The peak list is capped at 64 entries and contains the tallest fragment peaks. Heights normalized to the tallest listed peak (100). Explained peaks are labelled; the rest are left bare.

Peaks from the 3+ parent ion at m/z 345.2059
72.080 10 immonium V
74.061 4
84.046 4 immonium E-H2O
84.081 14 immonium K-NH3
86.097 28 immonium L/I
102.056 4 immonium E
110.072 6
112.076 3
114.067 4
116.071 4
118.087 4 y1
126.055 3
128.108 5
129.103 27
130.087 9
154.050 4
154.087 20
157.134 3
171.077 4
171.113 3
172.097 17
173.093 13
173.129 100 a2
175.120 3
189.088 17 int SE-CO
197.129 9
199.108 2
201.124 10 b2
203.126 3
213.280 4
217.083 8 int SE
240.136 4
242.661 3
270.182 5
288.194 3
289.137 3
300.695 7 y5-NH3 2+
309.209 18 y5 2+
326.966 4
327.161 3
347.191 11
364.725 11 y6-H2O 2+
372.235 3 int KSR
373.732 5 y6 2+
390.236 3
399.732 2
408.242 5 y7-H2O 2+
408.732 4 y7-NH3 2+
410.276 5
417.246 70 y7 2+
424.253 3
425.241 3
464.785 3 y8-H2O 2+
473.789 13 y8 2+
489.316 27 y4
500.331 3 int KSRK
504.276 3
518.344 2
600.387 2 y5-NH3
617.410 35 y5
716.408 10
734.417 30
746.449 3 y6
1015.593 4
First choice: SLSEKSRKV, 0.99
Elemental formula: C43H80N14O15 | Error: +3.0 ppm | Explained intensity: 62% | Bonds covered: 6 of 8 | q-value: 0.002 | Organism: Homo sapiens | Neutral mass: 1032.596 Da | Residues the ladder does not order: S6-K8

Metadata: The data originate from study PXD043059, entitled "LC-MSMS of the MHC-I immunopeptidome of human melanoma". The specimen is from Homo sapiens. Sample conditions: extract: MHC class I immunoprecipitated peptides. The peptides were not produced by a protease digestion step. Mass spectrometer: orbitrap.